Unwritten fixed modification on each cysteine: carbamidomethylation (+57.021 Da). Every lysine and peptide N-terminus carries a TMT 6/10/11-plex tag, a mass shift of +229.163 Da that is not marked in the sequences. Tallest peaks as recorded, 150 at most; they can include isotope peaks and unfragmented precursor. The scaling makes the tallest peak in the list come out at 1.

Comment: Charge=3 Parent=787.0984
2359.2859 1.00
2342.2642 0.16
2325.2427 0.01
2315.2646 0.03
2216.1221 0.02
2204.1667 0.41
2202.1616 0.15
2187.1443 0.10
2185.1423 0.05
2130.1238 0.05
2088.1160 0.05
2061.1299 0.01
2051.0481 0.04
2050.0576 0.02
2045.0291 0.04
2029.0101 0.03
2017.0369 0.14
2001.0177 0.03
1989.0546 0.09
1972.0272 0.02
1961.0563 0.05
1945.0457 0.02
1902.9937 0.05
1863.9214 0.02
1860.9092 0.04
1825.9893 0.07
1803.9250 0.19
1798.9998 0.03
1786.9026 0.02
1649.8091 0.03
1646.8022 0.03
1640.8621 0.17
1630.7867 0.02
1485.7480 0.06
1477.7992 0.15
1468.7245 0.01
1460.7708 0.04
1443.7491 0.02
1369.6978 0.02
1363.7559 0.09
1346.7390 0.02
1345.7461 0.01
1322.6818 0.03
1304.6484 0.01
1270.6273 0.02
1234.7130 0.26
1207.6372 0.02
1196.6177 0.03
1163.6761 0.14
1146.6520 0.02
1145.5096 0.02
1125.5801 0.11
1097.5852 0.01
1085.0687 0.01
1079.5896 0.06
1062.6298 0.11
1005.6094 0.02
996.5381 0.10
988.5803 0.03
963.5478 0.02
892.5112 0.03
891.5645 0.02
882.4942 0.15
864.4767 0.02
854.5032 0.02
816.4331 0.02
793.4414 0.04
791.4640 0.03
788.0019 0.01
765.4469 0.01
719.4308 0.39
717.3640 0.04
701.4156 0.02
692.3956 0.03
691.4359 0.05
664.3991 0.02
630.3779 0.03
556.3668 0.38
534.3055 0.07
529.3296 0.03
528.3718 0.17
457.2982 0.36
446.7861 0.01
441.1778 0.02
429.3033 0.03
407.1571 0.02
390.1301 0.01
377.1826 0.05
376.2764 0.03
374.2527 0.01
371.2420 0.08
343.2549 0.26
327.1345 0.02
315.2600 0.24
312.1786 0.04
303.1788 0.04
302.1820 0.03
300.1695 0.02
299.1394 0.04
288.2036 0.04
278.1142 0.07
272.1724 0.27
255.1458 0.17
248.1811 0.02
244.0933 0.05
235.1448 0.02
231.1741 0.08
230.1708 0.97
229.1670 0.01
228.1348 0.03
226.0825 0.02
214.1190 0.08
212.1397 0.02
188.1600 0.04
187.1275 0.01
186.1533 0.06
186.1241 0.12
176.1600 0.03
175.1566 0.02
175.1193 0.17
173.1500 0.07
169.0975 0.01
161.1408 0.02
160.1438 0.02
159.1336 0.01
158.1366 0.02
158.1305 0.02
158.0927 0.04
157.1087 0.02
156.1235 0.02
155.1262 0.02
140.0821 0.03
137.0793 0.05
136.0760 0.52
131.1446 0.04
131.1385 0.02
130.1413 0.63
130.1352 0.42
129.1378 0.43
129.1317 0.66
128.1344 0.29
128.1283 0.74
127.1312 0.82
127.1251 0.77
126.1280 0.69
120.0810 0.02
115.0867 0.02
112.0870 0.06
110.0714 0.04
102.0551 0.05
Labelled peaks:
- 175.1193: y1 +R
- 272.1724: y2 +P
- 371.2420: y3 +V
- 186.1241: y3^2
- 534.3055: y4 +Y
- 891.5645: y5 +K
- 1005.6094: y6 +N
- 1062.6298: y7 +G
- 1163.6761: y8 +T
- 1234.7130: y9 +A
- 1363.7559: y10 +E
- 1477.7992: y11 +N
- 1640.8621: y12 +Y
- 1803.9250: y13 +Y
- 1902.9937: y14 +V
- 2017.0369: y15 +N
- 343.2549: b1 +I
- 457.2982: b2 +N
- 556.3668: b3 +V
- 719.4308: b4 +Y
- 882.4942: b5 +Y
- 996.5381: b6 +N
- 1125.5801: b7 +E
- 1196.6177: b8 +A
- 1468.7245: b11 +TGN
- 1825.9893: b12 +K
- 1989.0546: b13 +Y
- 2088.1160: b14 +V
- 157.1087: y1-H2O
- 158.0927: y1-NH3
- 255.1458: y2-NH3
- 988.5803: y6-NH3
- 1146.6520: y8-NH3
- 1345.7461: y10-H2O
- 1346.7390: y10-NH3
- 1460.7708: y11-NH3
- 1786.9026: y13-NH3
- 701.4156: b4-H2O
- 864.4767: b5-H2O
- 1972.0272: b13-NH3
- 315.2600: a1
- 429.3033: a2
- 528.3718: a3
- 691.4359: a4
- 854.5032: a5
- 1097.5852: a7
- 1961.0563: a13
- 2359.2859: precursor
- 214.1190: int NV
- 226.0825: int NE-H2O
- 244.0933: int NE
- 278.1142: int YN
- 299.1394: int YY-CO
- 327.1345: int YY
- 377.1826: int NVY
- 407.1571: int YNE
- 441.1778: int YYN
- 529.3296: int GNK
- 630.3779: int TGNK
- 692.3956: int GNKY
- 102.0551: immonium E
- 112.0870: immonium R-NH3
- 136.0760: immonium Y
- 230.1708: whole tag
- 126.1280: tag reporter
- 127.1251: tag reporter
- 127.1312: tag reporter
- 128.1283: tag reporter
- 128.1344: tag reporter
- 129.1317: tag reporter
- 129.1378: tag reporter
- 130.1352: tag reporter
- 130.1413: tag reporter
- 131.1385: tag reporter
- 131.1446: tag reporter
- 137.0793: immonium Y 13C
- 231.1741: whole tag 13C
Best match: INVYYNEATGNKYVPR 0.99
Modified residues: only the fixed ones | Calculated monoisotopic mass: 2358.2738 Da | Taxon: Homo sapiens

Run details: Sample: Homo sapiens. Sample details: strain: iPSC line with NKX2-1 GFP and SFTPC tdTomato reporters; material: iPSC-derived alveolar epithelial type 2 cells; genotype: doxycycline-inducible KRAS G12D in AAVS1; extract: whole proteome; tmt mix: doxycycline vs vehicle. The peptides come from proteins digested with trypsin. Acquired on Q Exactive HF-X. Note that fragments of known charge are reported as if singly charged.